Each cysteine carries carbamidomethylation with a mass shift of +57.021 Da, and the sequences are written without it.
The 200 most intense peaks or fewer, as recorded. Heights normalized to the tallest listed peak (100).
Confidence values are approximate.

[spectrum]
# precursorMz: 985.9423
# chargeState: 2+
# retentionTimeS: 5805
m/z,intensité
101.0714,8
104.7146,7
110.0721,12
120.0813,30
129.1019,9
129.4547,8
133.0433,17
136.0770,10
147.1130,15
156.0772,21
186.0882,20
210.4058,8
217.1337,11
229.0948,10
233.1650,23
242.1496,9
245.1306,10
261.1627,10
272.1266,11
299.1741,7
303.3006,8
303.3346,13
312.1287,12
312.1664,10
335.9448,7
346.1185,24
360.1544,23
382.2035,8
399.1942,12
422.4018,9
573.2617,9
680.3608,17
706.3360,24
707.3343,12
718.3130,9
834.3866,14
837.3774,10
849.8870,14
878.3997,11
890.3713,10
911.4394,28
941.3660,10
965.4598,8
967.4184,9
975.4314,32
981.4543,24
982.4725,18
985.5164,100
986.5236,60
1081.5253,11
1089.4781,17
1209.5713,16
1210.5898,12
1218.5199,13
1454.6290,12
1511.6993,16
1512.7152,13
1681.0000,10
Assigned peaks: 156.0772 [y1] | 312.1664 [y3] | 399.1942 [y4] | 878.3997 [y8] | 975.4314 [y9] | 1089.4781 [y10] | 1218.5199 [y11] | 261.1627 [b2] | 911.4394 [y9-CH4SO] | 573.2617 [b5-NH3] | 233.1650 [a2] | 110.0721 [immonium H] | 120.0813 [immonium F] | 136.0770 [immonium Y]
Ranked matches: {"FLNNTYENPFM[+15.9949]NASGVH": "99%"}
Calculated mass: 1969.8629 Da; Mass error: +3.6 ppm; Share of listed intensity explained: 26%; Backbone bonds with an ion: 8 of 16; Neutral mass: 1969.870 Da; Termini: one end was not made by the enzyme; Residues the ladder does not order: F1-L2, N3-Y6, F10-A13, G15-V16

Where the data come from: The digesting enzyme was trypsin. MS/MS fragmentation: HCD.